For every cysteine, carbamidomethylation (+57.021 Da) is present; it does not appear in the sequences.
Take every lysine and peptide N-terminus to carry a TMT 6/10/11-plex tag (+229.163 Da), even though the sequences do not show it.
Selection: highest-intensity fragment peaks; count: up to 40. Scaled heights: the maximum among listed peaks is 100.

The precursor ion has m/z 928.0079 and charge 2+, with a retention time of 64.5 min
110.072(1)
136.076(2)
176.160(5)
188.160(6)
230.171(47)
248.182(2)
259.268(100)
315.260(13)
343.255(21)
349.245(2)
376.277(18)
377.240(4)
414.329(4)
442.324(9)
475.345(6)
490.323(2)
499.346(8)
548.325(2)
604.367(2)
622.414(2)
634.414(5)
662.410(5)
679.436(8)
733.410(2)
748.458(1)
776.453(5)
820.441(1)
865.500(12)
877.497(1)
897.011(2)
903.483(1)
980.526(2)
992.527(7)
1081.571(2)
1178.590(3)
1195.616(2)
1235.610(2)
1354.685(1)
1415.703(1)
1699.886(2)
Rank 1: FLNESM(+15.99)VQLGDK (prob. 0.90)
Mods: oxidation on M6
Monoisotopic mass: 1853.9963 Da
Precursor error: +2.7 ppm
Share of listed intensity explained: 25%
Bond coverage: 7 of 11
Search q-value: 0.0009
Protein: Glycine--tRNA ligase beta subunit (glyS, P54381)
Position in protein: 19-30
Observed mass: 1854.001 Da
Stretches of unproven order: M6-L9, G10-D11
Annotation:
y1	376.277
y3	548.325
b1	377.240
b2	490.323
b3	604.367
b4	733.410
b5	820.441
b6-64	903.483
a1	349.245
whole tag	230.171
Likely interfering peptide: LVGYNTDGEGFVK (2+), giving b2 442.324, y2 475.345, b3 499.346, y3 622.414, b4 662.410, y4 679.436, b5 776.453, y6 865.500, b6 877.497, y7 980.526, b7 992.527, y8 1081.571, b9 1178.590, y9 1195.616, b10 1235.610, y11 1415.703

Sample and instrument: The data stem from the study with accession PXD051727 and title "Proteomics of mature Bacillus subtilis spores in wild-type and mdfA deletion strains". The sample was obtained from Bacillus subtilis PY79. Conditions of this sample: strain: PY79; material: mature spores; extract: high pH reversed-phase peptide fraction; fraction: 4. Proteolysis: trypsin. Measurements were performed with Orbitrap Fusion as the instrument.